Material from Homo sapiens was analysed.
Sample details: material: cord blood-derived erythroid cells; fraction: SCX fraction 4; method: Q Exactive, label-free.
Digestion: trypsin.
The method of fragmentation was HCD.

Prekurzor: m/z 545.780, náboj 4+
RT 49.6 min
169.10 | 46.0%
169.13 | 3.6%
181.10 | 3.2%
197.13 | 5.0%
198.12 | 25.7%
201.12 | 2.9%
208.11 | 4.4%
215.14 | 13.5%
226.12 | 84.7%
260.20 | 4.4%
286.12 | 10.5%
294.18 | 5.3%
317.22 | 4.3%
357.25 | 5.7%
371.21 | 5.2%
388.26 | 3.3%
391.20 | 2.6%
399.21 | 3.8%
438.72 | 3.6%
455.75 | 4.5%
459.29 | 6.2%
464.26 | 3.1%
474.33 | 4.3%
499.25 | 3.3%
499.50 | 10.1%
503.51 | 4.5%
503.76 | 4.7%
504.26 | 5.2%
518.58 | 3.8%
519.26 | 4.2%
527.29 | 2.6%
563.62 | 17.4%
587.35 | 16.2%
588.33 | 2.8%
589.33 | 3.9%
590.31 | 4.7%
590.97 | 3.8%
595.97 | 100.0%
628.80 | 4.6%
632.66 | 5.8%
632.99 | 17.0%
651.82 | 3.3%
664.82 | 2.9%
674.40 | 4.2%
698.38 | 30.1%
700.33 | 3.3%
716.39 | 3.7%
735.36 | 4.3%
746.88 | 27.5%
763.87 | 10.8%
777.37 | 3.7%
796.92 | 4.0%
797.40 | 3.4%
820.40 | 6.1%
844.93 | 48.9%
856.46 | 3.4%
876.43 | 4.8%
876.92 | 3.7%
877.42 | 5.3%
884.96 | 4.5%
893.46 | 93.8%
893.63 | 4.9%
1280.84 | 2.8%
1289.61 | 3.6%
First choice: PAPQPPVPRPEHC(cam)EGAAAGLK selected as M+1
Confidence: 0.50
Other candidates: PAPQ(deam)PPVPRPEHC(cam)EGAAAGLK (0.40)
The 1 Da shift has two readings: isotope or deamidation.
Precursor neutral mass: 2179.091 Da (M+1 peak)
Peak annotations for the leading candidate:
| m/z | ion |
|---|---|
| 169.10 | b2 |
| 169.13 | internal PV-CO |
| 197.13 | internal PV |
| 198.12 | internal PQ-CO |
| 226.12 | internal PQ |
| 260.20 | y2 |
| 294.18 | y7 2+ |
| 317.22 | y3 |
| 388.26 | y4 |
| 438.72 | y9 2+ |
| 459.29 | y5 |
| 503.51 | y19 4+ |
| 503.76 | y19 4+ M+1 |
| 563.62 | y16 3+ |
| 587.35 | y7 |
| 595.97 | y17 3+ |
| 716.39 | y8 |
| 746.88 | y14 2+ |
| 844.93 | y16 2+ |
| 876.43 | y9 |
| 893.46 | y17 2+ |